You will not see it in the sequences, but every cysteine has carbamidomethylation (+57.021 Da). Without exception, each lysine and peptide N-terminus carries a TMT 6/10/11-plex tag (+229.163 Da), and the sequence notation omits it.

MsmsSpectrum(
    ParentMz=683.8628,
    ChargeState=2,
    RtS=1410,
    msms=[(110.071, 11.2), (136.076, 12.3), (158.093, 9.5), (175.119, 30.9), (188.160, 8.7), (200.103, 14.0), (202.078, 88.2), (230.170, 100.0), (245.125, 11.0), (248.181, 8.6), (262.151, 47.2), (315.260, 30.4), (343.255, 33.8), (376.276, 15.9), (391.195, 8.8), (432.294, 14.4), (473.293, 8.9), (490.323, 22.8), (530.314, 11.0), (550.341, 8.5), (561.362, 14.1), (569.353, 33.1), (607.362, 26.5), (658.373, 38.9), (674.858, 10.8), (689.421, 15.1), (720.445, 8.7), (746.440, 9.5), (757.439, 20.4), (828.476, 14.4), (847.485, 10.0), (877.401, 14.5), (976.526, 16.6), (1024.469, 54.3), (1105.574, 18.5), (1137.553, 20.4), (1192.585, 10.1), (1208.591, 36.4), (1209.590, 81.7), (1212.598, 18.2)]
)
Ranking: {"IFAQGTEESR": "99%"}
Chemical formula: C56[13C]4H96N15[15N]O20 | Monoisotopic mass: 1365.7091 Da | Precursor mass error: +1.4 ppm | Share of listed intensity explained: 47% | Cleavages seen: 9 of 9 | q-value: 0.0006
What each peak is:
175.119  y1+
262.151  y2+
391.195  y3+
877.401  y8+
1024.469  y9+
343.255  b1+
490.323  b2+
561.362  b3+
689.421  b4+
746.440  b5+
847.485  b6+
976.526  b7+
1105.574  b8+
158.093  y1-NH3+
245.125  y2-NH3+
315.260  a1+
674.858  p-H2O++
230.170  cleaved tag

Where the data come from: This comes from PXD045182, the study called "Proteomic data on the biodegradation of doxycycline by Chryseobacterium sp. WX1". The sample material stems from Chryseobacterium sp. P567. Peptides were generated by digestion with trypsin. MS/MS on Orbitrap Exploris 480, fragmentation by HCD.